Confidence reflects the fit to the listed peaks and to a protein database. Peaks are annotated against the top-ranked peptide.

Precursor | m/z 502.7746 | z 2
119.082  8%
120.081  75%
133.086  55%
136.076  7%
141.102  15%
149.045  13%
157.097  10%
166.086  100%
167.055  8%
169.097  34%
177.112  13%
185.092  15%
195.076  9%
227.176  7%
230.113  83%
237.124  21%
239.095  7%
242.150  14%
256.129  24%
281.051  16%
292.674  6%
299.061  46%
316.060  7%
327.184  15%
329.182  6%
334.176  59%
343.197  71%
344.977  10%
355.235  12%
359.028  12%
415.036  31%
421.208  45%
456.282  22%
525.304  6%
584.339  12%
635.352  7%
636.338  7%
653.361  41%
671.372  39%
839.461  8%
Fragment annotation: 166.086 [y1], 237.124 [y2], 334.176 [y3], 421.208 [y4], 230.113 [b2], 343.197 [b3], 456.282 [b4], 584.339 [b5], 671.372 [b6], 839.461 [b8], 653.361 [b6-H2O], 141.102 [int. PA-CO], 157.097 [int. SP-CO], 169.097 [int. PA], 185.092 [int. SP], 227.176 [int. IL], 242.150 [int. QI], 256.129 [int. SPA], 329.182 [int. LQS], 355.235 [int. QIL], 120.081 [Imm-F]
Peptide: TQILQSPAF
Reliability: 99%
Competing matches: none
Formula: C46H73N11O14
Share of listed intensity explained: 72%
Bonds covered: 7 of 8
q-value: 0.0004
Source protein: Gamma-adducin (ADD3, Q9UEY8)
Protein positions: 59-67
Protein's organism: Homo sapiens
Neutral mass: 1003.535 Da
Residues whose order the peaks leave open: T1-Q2

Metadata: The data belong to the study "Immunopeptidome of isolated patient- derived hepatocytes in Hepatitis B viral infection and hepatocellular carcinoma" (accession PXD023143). Species sampled: Homo sapiens. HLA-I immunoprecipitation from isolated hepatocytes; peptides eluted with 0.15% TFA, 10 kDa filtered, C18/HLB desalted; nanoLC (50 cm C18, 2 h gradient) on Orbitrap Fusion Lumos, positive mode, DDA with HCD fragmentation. Recorded for this sample: extract: HLA-I bound peptides (immunoprecipitation). Digestion enzyme: none used. Run on Orbitrap Fusion Lumos, fragmented with HCD.